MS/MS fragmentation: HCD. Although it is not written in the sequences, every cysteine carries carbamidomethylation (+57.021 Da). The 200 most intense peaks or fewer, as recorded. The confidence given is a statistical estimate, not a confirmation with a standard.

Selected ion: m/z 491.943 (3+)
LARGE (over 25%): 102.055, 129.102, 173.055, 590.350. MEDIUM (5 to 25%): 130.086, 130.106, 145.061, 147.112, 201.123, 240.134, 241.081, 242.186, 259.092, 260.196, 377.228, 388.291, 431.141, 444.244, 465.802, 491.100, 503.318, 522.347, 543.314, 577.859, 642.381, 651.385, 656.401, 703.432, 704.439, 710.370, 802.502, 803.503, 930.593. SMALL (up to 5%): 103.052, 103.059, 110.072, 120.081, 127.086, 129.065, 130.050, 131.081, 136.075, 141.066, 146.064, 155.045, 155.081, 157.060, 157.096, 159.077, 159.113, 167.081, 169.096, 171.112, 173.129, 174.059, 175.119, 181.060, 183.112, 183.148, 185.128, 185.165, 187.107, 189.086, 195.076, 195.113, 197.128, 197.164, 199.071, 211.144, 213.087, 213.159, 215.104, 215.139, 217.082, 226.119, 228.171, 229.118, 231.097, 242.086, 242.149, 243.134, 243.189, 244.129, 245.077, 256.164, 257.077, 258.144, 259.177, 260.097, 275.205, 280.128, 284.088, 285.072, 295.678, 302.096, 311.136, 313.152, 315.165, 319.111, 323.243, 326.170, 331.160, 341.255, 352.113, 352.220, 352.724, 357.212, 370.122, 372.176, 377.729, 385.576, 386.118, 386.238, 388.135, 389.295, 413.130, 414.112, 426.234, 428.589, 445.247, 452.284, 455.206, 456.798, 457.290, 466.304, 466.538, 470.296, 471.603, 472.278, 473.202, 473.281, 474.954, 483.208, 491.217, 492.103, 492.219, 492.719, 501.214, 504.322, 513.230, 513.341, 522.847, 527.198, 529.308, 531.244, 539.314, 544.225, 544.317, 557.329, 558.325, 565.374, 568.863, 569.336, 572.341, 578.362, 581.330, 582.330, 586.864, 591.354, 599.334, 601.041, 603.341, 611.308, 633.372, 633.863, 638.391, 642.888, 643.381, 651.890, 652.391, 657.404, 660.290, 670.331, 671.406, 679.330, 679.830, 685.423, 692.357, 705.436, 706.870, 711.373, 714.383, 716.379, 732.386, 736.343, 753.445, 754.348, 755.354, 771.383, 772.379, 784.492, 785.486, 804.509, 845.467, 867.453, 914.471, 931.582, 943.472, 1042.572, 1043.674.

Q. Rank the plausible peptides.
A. (carb)-EEEIKVLSDKLK (very high, 99%)

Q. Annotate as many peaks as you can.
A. 102.055 (Imm-E), 103.059 (Imm-E M+1), 129.102 (y1-H2O), 130.086 (y1-NH3), 130.106 (y1-H2O M+1), 145.061 (a1), 146.064 (a1 M+1), 147.112 (y1), 173.055 (b1), 173.129 (int. LS-CO), 174.059 (b1 M+1), 183.112 (int. LS-H2O), 185.165 (int. VL-CO), 201.123 (int. LS), 213.159 (int. VL), 215.139 (int. EI-CO), 228.171 (int. KV), 231.097 (int. EE-CO), 241.081 (int. EE-H2O), 242.086 (int. EE-H2O M+1), 242.186 (y2-H2O), 243.134 (int. EI), 243.189 (y2-H2O M+1), 244.129 (int. DK), 259.092 (int. EE), 260.097 (int. EE M+1), 260.196 (y2), 284.088 (b2-H2O), 295.678 (y5++), 302.096 (b2), 313.152 (int. SDK-H2O), 331.160 (int. SDK), 341.255 (int. IKV), 352.220 (y6++), 352.724 (y6++ M+1), 357.212 (int. DKL), 372.176 (int. EEI), 388.291 (y3), 389.295 (y3 M+1), 413.130 (b3-H2O), 431.141 (b3), 444.244 (int. LSDK), 445.247 (int. LSDK M+1), 456.798 (y8-H2O++), 457.290 (y8-NH3++), 465.802 (y8++), 466.304 (y8++ M+1), 470.296 (int. EIKV), 503.318 (y4), 504.322 (y4 M+1), 513.341 (y9-H2O++), 522.347 (y9++), 522.847 (y9++ M+1), 544.225 (b4), 572.341 (y5-H2O), 577.859 (y10-H2O++), 578.362 (y10-H2O++ M+1), 586.864 (y10++), 590.350 (y5), 591.354 (y5 M+1), 642.381 (y11-H2O++), 642.888 (y11-H2O++ M+1), 651.385 (y11++), 651.890 (y11++ M+1), 652.391 (y11++ M+2), 685.423 (y6-H2O), 703.432 (y6), 704.439 (y6 M+1), 705.436 (y6 M+2), 771.383 (b6), 784.492 (y7-H2O), 802.502 (y7), 803.503 (y7 M+1), 804.509 (y7 M+2), 930.593 (y8), 1043.674 (y9)

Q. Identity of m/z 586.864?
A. The signal at m/z 586.864 is annotated y10++: the last 10 residues (EIKVLSDKLK), charge 2+.

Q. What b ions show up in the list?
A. b1, b2, b3, b4 and b6.

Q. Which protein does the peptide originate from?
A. Tropomyosin alpha-1 chain (TPM1, P09493), residues 222 to 233.

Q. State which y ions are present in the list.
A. y1, y2, y3, y4, y5, y6, y7, y8, y9, y10 and y11.